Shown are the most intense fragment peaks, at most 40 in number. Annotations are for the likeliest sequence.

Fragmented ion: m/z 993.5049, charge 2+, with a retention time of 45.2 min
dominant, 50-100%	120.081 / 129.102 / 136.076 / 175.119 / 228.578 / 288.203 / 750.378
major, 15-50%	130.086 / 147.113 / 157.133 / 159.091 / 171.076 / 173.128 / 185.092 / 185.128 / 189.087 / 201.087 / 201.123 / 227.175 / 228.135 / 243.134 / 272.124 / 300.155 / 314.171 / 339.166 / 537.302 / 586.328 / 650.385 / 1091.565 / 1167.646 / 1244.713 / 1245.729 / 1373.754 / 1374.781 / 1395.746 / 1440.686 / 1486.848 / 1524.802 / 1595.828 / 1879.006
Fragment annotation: 120.08 is imm. F, 129.10 is y1-H2O, 130.09 is y1-NH3, 136.08 is imm. Y, 147.11 is y1, 171.08 is b2-H2O, 189.09 is b2, 272.12 is b3-H2O, 537.30 is y4, 650.39 is y5, 1167.65 is y9, 1395.75 is y11, 1524.80 is y12, 1595.83 is y13
Likeliest peptide: STTTAEDIEQFLLNYLK (firm)
PTMs: none
Calculated monoisotopic mass: 1984.9993 Da
Mass error: -2.1 ppm
Matched intensity: 40%
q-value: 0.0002
Protein: TELO2-interacting protein 1 homolog (TTI1, O43156)
Taxon: Homo sapiens

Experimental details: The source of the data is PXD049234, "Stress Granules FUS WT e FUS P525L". The sample originates from Homo sapiens. The study characterises the protein content of stress granules in a neural human cell model carrying wild-type FUS or the ALS-linked FUS P525L mutant. Stress granules induced by arsenite were immunoprecipitated through GFP-tagged G3BP1, with beads-only controls, in triplicate. Recorded for this sample: material: stress granule immunoprecipitate; genotype: FUS P525L; treatment: anti-GFP pull-down (GFP-G3BP1); stress: sodium arsenite 0.5 mM. The digesting enzyme was trypsin. The peptide ions were fragmented by HCD; the mass spectrometer was Orbitrap Exploris 480.